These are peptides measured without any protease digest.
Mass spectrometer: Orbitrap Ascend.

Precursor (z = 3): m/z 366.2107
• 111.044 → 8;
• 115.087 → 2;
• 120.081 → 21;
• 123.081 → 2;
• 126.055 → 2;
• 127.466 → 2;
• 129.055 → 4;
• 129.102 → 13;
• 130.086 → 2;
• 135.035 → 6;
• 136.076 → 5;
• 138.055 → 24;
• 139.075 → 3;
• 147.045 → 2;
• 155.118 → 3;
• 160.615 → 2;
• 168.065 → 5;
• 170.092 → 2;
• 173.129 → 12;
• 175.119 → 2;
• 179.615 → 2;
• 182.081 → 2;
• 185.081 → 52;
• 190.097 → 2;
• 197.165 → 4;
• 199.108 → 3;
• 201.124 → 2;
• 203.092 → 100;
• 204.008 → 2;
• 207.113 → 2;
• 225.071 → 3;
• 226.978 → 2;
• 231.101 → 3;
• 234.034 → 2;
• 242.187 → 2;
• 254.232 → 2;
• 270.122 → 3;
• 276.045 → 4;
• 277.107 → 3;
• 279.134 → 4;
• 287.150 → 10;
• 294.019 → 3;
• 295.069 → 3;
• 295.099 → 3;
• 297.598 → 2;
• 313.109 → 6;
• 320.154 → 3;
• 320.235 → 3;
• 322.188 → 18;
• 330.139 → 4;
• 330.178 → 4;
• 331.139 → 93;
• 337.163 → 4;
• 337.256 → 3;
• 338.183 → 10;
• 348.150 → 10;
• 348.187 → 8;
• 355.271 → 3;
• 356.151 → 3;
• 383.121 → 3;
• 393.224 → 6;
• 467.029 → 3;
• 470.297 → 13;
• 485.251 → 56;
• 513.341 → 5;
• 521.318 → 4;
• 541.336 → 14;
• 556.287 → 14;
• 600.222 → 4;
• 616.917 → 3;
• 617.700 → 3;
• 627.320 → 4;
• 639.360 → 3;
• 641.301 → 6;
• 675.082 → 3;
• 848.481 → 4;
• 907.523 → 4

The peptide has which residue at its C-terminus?
Tyrosine, written Y.

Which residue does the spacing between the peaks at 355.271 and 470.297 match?
With a residue mass of 115.027, aspartate (D) matches the gap of 115.026.

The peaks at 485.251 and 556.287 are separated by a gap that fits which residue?
The distance between the peaks is 71.036, which fits the residue mass of alanine (A), 71.037.

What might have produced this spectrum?
KILDAAFRY
Confidence: 0.99

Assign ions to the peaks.
ion	m/z
immonium F	120.081
immonium Y	136.076
y1	182.081
b2	242.187
b3-18	337.256
y2	338.183
b3	355.271
b4	470.297
y3	485.251
a5	513.341
b5	541.336
y4	556.287
y5	627.320

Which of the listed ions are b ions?
b2, b3, b4 and b5.

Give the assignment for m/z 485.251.
At m/z 485.251 the ion is y3, which denotes the last 3 residues (FRY), charge 1+.